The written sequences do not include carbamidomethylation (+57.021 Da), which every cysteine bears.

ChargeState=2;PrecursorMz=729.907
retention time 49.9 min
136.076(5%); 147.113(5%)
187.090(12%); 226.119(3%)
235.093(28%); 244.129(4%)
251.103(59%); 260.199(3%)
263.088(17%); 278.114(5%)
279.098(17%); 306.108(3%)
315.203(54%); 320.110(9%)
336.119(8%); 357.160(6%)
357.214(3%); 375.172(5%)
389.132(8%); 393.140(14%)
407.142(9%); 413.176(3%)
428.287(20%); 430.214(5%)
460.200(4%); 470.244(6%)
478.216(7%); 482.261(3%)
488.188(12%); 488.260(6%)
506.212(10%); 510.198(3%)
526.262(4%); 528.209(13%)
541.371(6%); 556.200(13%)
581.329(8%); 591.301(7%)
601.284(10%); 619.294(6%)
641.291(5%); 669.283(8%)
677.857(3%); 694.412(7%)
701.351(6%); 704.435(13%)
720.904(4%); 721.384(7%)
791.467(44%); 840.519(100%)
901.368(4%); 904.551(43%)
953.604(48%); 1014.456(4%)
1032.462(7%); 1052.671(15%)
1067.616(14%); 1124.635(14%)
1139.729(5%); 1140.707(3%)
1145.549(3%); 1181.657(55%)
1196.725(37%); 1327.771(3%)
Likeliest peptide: MMGSVLPAEALVLK - 0.99
Chemical formula: C65H115N15O18S2; Calculated mass: 1457.7986 Da; Share of listed intensity explained: 40%; Bonds covered: 8 of 13; Precursor neutral mass: 1457.799 Da; Order not fixed by the main ion series: P7-V12
Fragment annotation: 147.113 y1, 226.119 internal GSV-H2O, 235.093 a2, 244.129 internal GSV, 260.199 y2, 263.088 b2, 320.110 b3, 357.214 internal GSVL, 375.172 internal MGSV, 389.132 b4-H2O, 407.142 b4, 478.216 a5, 482.261 internal PAEAL, 506.212 b5, 581.329 internal PAEALV, 591.301 a6, 601.284 b6-H2O, 619.294 b6, 720.904 precursor-H2O^2, 840.519 y8, 953.604 y9, 1052.671 y10, 1196.725 y12, 1327.771 y13

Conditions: The sample: run type: standard. MS2 fragmentation method: HCD. Origin: chemical peptide synthesis.